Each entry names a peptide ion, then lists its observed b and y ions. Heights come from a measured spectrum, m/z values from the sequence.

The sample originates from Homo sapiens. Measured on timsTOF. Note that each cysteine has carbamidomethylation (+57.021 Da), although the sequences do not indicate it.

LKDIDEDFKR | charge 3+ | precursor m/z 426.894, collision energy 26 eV
225.645 65 y_3++
303.214 27 y_2
357.213 36 b_3
405.193 65 y_6++
415.201 13 b_7++
450.282 60 y_3
461.735 41 y_7++
470.297 17 b_4
519.249 62 y_8++
565.309 48 y_4
583.296 100 y_9++
585.324 18 b_5
694.352 70 y_5
714.367 34 b_6
809.379 66 y_6
922.463 33 y_7
1037.490 34 y_8

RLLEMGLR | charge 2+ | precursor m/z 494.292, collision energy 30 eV
270.192 73 b_2
476.265 41 y_4
512.319 34 b_4
605.308 52 y_5
643.360 85 b_5
700.381 28 b_6
718.392 87 y_6
813.465 75 b_7
831.476 100 y_7

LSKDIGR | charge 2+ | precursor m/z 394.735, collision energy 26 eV
329.218 32 b_3
345.224 16 y_3
460.251 36 y_4
588.346 54 y_5
614.351 21 b_6
675.378 100 y_6

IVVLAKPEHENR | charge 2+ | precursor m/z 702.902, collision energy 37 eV
213.160 52 b_2
312.228 40 b_3
425.312 52 b_4
496.349 23 b_5
555.263 19 y_4
781.359 100 y_6
850.540 31 b_8
909.454 61 y_7
980.491 76 y_8
987.599 16 b_9
1093.575 38 y_9
1116.641 20 b_10
1192.643 20 y_10

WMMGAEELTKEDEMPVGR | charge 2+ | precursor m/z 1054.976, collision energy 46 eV
331.209 100 y_3
559.302 98 y_5
688.345 49 y_6
706.269 71 b_6
803.372 82 y_7
1306.581 71 b_11

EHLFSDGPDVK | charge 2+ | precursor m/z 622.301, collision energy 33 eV
246.181 31 y_2
267.109 68 b_2
380.193 36 b_3
458.261 42 y_4
515.282 43 y_5
527.261 32 b_4
614.293 100 b_5
630.309 36 y_6
717.341 36 y_7
864.410 42 y_8
998.421 40 b_9
1097.490 32 b_10

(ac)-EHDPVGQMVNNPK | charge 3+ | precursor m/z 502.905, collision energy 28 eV
244.166 54 y_2
309.119 46 b_2
472.251 60 y_4
493.758 44 y_9++
521.199 44 b_4
620.267 42 b_5
632.275 100 b_11++
668.327 52 y_12++
677.289 53 b_6

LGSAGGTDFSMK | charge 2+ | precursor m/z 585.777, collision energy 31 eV
258.145 35 b_3
329.182 42 b_4
365.185 93 y_3
386.203 44 b_5
512.254 46 y_4
627.281 67 y_5
728.328 52 y_6
785.350 46 y_7
806.368 25 b_9
842.371 100 y_8
893.400 30 b_10
913.408 44 y_9
1000.440 50 y_10
1057.462 70 y_11

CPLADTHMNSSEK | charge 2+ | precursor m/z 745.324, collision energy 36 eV
371.175 100 b_3
442.212 78 b_4
557.239 81 b_5
695.303 42 y_6
795.345 65 b_7
832.362 81 y_7
926.386 82 b_8

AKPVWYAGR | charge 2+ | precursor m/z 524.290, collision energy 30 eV
303.178 13 y_3
396.261 13 b_4
466.241 21 y_4
582.340 23 b_5
652.320 72 y_5
751.389 42 y_6
816.440 13 b_7
848.441 100 y_7
873.462 11 b_8
976.536 12 y_8

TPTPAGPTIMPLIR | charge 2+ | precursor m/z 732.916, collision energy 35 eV
300.155 46 b_3
468.245 99 b_5
498.340 34 y_4
525.267 57 b_6
622.320 47 b_7
629.380 75 y_5
723.367 25 b_8
742.464 30 y_6
836.451 29 b_9
843.512 37 y_7
940.565 86 y_8
967.492 29 b_10
997.586 90 y_9
1068.623 37 y_10
1165.676 100 y_11
1266.724 40 y_12

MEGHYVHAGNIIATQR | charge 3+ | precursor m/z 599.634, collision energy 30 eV
404.225 39 y_3
427.684 50 b_7++
455.171 43 b_4
463.203 47 b_8++
475.262 72 y_4
491.714 47 b_9++
540.799 57 y_10++
548.735 63 b_10++
588.346 88 y_5
605.277 37 b_11++
618.234 57 b_5
661.819 48 b_12++
671.865 39 y_12++
697.338 50 b_13++
701.430 38 y_6
717.302 31 b_6
747.862 35 b_14++
768.905 48 y_14++
815.473 100 y_7
854.361 43 b_7
872.495 51 y_8
943.532 24 y_9
1080.591 41 y_10
1209.547 16 b_11

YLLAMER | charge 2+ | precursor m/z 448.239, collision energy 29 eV
277.155 23 b_2
304.162 10 y_2
435.202 18 y_3
506.239 51 y_4
619.323 100 y_5
732.407 27 y_6

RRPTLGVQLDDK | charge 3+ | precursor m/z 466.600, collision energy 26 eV
262.140 24 y_2
312.701 47 b_5++
377.167 53 y_3
390.746 23 b_7++
454.775 34 b_8++
490.251 16 y_4
511.310 24 b_4
511.317 20 b_9++
568.830 100 b_10++
618.309 21 y_5
624.394 24 b_5
626.344 27 b_11++
774.399 9 y_7
780.484 17 b_7
908.542 21 b_8